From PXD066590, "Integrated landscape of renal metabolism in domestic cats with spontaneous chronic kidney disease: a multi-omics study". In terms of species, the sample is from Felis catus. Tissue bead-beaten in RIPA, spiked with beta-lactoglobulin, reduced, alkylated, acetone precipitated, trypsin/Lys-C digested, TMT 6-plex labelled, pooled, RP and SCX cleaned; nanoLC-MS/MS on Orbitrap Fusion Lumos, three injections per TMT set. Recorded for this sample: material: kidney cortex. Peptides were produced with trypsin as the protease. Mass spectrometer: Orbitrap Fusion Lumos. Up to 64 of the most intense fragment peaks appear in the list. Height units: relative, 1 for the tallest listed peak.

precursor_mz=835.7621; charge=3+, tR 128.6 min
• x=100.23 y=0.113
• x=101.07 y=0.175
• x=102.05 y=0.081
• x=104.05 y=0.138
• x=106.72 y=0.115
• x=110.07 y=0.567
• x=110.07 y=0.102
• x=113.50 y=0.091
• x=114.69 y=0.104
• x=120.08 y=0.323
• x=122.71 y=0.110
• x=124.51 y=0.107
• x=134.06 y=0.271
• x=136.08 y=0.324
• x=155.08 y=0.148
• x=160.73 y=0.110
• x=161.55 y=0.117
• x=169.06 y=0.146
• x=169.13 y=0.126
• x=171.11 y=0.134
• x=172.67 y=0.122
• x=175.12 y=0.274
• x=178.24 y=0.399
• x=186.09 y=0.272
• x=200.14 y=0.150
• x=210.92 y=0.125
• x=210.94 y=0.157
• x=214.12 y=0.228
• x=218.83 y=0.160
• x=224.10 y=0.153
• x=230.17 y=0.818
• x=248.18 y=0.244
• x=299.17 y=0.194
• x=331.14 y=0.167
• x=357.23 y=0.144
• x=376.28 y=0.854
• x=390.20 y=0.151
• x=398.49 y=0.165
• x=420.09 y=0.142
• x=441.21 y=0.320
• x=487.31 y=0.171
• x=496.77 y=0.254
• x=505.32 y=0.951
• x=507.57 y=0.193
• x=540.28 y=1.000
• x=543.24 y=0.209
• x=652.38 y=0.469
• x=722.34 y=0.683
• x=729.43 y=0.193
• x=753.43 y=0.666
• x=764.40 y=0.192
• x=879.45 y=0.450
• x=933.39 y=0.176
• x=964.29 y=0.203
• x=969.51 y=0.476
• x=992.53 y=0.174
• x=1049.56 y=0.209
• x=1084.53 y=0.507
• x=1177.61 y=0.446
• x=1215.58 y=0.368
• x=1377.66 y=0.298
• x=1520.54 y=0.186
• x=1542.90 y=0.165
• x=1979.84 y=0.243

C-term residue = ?
K, lysine.

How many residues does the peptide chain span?
Length: 20 residues.

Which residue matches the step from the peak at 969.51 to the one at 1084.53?
The gap equals 115.02 and corresponds to aspartate (D), which has a residue mass of 115.03.

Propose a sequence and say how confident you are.
TTTHVPLELGQIMDSETFEK[TMT6plex]
Chance of being right: 99%
Alternatives: none found

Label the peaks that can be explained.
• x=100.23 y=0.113 ?
• x=101.07 y=0.175 immonium Q
• x=102.05 y=0.081 immonium E
• x=104.05 y=0.138 immonium M
• x=106.72 y=0.115 ?
• x=110.07 y=0.567 immonium H
• x=110.07 y=0.102 ?
• x=113.50 y=0.091 ?
• x=114.69 y=0.104 ?
• x=120.08 y=0.323 immonium F
• x=122.71 y=0.110 ?
• x=124.51 y=0.107 ?
• x=134.06 y=0.271 ?
• x=136.08 y=0.324 ?
• x=155.08 y=0.148 ?
• x=160.73 y=0.110 ?
• x=161.55 y=0.117 ?
• x=169.06 y=0.146 ?
• x=169.13 y=0.126 ?
• x=171.11 y=0.134 internal LG
• x=172.67 y=0.122 ?
• x=175.12 y=0.274 ?
• x=178.24 y=0.399 ?
• x=186.09 y=0.272 internal GQ
• x=200.14 y=0.150 ?
• x=210.92 y=0.125 ?
• x=210.94 y=0.157 ?
• x=214.12 y=0.228 ?
• x=218.83 y=0.160 ?
• x=224.10 y=0.153 ?
• x=230.17 y=0.818 intact tag
• x=248.18 y=0.244 ?
• x=299.17 y=0.194 internal LGQ
• x=331.14 y=0.167 ?
• x=357.23 y=0.144 ?
• x=376.28 y=0.854 y1+
• x=390.20 y=0.151 ?
• x=398.49 y=0.165 ?
• x=420.09 y=0.142 ?
• x=441.21 y=0.320 b4+
• x=487.31 y=0.171 y2-H2O+
• x=496.77 y=0.254 b9++
• x=505.32 y=0.951 y2+
• x=507.57 y=0.193 ?
• x=540.28 y=1.000 b5+
• x=543.24 y=0.209 ?
• x=652.38 y=0.469 y3+
• x=722.34 y=0.683 ?
• x=729.43 y=0.193 ?
• x=753.43 y=0.666 y4+
• x=764.40 y=0.192 ?
• x=879.45 y=0.450 b8+
• x=933.39 y=0.176 ?
• x=964.29 y=0.203 ?
• x=969.51 y=0.476 y6+
• x=992.53 y=0.174 b9+
• x=1049.56 y=0.209 b10+
• x=1084.53 y=0.507 y7+
• x=1177.61 y=0.446 b11+
• x=1215.58 y=0.368 y8+
• x=1377.66 y=0.298 ?
• x=1520.54 y=0.186 ?
• x=1542.90 y=0.165 ?
• x=1979.84 y=0.243 ?

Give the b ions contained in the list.
b4, b5, b8, b9, b10 and b11.